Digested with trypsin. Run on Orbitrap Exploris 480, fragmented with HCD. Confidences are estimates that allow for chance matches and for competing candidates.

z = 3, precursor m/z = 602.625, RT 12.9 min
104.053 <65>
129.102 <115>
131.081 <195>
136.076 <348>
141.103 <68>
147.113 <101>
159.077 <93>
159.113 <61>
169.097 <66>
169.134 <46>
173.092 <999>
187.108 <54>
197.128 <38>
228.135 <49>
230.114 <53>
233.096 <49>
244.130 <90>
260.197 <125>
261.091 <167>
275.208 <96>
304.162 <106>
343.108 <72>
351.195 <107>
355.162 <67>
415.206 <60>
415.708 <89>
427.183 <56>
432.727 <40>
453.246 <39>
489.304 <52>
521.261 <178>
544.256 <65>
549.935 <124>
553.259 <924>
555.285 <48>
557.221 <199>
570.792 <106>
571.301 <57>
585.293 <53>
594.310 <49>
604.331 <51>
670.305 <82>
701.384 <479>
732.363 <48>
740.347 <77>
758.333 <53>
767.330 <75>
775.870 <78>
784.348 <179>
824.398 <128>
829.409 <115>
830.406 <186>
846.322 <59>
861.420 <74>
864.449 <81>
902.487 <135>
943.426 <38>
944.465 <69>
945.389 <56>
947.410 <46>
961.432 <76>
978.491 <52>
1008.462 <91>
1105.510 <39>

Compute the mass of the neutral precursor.
The calculation (m/z − 1.00728) × 3 returns 1804.853 Da.

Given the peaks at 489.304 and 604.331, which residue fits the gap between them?
That is a gap of 115.027, so it matches aspartate (D) (residue mass 115.027).

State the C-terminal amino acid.
K = lysine.

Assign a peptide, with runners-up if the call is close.
SAPAGESDLNYPDVDKK
Assignment confidence: 99%

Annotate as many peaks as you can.
129.102: y1-H2O+ | 131.081: a2+ | 136.076: immonium Y | 147.113: y1+ | 159.077: b2+ | 187.108: y3-NH3++ | 228.135: a3+ | 275.208: y2+ | 351.195: y6++ | 355.162: internal PAGE | 427.183: internal PDVD | 432.727: y7++ | 489.304: y4+ | 549.935: y15+++ | 557.221: internal PAGESD | 604.331: y5+ | 701.384: y6+ | 740.347: y13++ | 775.870: y14++ | 824.398: y15++ | 864.449: y7+ | 978.491: y8+